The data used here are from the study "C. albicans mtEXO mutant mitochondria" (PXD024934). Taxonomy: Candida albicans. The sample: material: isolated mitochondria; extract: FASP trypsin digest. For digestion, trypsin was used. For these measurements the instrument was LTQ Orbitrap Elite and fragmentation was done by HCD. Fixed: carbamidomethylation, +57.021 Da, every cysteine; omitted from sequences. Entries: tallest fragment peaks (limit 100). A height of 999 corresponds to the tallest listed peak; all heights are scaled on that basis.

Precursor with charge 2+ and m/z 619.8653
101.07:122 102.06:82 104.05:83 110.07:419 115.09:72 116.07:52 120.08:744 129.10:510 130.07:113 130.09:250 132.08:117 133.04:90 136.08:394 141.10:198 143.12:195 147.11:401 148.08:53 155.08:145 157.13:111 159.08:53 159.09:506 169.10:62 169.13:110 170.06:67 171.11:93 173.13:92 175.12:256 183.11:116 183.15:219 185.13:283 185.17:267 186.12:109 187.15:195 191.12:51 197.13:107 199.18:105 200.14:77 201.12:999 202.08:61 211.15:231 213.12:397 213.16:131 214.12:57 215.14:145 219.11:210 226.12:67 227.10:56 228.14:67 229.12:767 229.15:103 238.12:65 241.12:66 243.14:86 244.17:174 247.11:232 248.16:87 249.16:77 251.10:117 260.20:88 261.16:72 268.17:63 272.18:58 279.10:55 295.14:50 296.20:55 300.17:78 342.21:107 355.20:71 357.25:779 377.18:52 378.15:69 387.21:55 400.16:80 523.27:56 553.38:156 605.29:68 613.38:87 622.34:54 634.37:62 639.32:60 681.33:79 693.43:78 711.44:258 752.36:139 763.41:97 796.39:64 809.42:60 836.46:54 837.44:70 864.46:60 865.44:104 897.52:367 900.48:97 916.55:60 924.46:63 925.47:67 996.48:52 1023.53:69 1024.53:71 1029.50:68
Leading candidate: DLIWGTPVPLK - 99%
Modified residues: none
Chemical formula: C60H95N13O15
Bond coverage: 7 of 10
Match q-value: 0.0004
Source protein: methionine--tRNA ligase (MES1, A0A1D8PP21)
Organism: Candida albicans
Order taken from the database: D1-L2, G5-T6, P7-V8
Fragment annotation: y1 at 147.11; y2 at 260.20; y3 at 357.25; y5 at 553.38; y7 at 711.44; y8 at 897.52; b2 at 229.12; b3 at 342.21; y1-H2O at 129.10; y1-NH3 at 130.09; y7-H2O at 693.43; a2 at 201.12; int(GTPV) at 355.20; Imm-W at 159.09